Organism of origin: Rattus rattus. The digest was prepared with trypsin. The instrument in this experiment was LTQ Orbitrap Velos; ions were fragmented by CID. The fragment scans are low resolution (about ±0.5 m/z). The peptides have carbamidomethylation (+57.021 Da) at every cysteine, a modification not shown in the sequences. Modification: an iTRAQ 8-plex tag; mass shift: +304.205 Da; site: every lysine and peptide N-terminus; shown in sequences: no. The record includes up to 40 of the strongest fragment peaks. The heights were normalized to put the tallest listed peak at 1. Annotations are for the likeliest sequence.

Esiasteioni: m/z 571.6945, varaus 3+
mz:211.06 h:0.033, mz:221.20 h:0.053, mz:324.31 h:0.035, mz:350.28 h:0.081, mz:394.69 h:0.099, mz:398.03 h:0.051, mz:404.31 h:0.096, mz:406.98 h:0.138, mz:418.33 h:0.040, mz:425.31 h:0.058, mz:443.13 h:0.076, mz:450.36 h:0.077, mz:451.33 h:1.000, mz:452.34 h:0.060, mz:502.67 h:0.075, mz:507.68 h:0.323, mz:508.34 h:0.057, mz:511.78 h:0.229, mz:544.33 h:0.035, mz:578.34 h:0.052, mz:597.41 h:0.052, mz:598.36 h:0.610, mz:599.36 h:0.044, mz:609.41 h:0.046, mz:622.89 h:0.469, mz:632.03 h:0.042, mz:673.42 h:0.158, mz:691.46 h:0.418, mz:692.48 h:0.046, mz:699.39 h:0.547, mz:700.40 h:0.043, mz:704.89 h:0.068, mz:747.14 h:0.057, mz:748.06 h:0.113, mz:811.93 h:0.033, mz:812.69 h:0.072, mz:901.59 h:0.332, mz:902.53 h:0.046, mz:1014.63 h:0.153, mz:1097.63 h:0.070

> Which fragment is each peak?
- y1, 451.33
- y2, 598.36
- y3, 699.39
- y3^2, 350.28
- y4^2, 406.98
- y6^2, 511.78
- b1, 404.31
- b3, 578.34
- b4, 691.46
- b5^2, 394.69
- b6, 901.59
- b7, 1014.63
- b7^2, 507.68
- b9^2, 632.03
- b4-H2O, 673.42
- b8-H2O, 1097.63
- b9-H2O^2, 622.89
- y1 13C, 452.34
- y2 13C, 599.36
- b4 13C, 692.48
- y3 13C, 700.40
- b6 13C, 902.53

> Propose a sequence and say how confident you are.
VSSLPIITFK
Confidence: 0.99